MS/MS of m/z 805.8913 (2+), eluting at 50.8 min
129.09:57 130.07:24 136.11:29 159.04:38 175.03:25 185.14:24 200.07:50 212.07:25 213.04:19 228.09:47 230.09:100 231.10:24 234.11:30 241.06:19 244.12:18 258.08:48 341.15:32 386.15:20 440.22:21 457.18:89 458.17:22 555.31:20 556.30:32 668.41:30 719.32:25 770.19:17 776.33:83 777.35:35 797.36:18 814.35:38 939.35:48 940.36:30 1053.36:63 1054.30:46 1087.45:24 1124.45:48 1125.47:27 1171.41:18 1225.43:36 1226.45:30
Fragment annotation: imm(Y) = 136.11, y1 = 175.03, y2-H2O = 228.09, a2 = 230.09, b2-NH3 = 241.06, b2 = 258.08, b3 = 386.15, y4-NH3 = 440.22, y4 = 457.18, y4 iso1 = 458.17, y5 = 556.30, y6 = 719.32, y7 = 776.33, y7 iso1 = 777.35, y8 = 939.35, y8 iso1 = 940.36, y9 = 1053.36, y9 iso1 = 1054.30, y10 = 1124.45, y10 iso1 = 1125.47, y11 = 1225.43, y11 iso1 = 1226.45
Matches:
1. WAQTANYGYVPNAR (prob. 0.99)
Monoisotopic mass: 1609.7637 Da | Explained intensity: 64% | Bonds covered: 10 of 13 | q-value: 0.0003 | Source protein: Sialate O-acetylesterase domain-containing protein (A0A913XLU5) | Taxon: Exaiptasia diaphana | Precursor neutral mass: 1609.768 Da | Order not fixed by the main ion series: W1-A2, P11-A13

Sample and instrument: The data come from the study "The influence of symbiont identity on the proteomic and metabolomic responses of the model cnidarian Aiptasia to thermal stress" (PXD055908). Species sampled: Exaiptasia diaphana. Experimental condition: material: host tissue fraction (symbionts removed). Protein cleavage by trypsin. Spectra from Orbitrap Fusion Lumos, fragmentation method HCD. Fragment masses are of low resolution, good to about 0.5 m/z.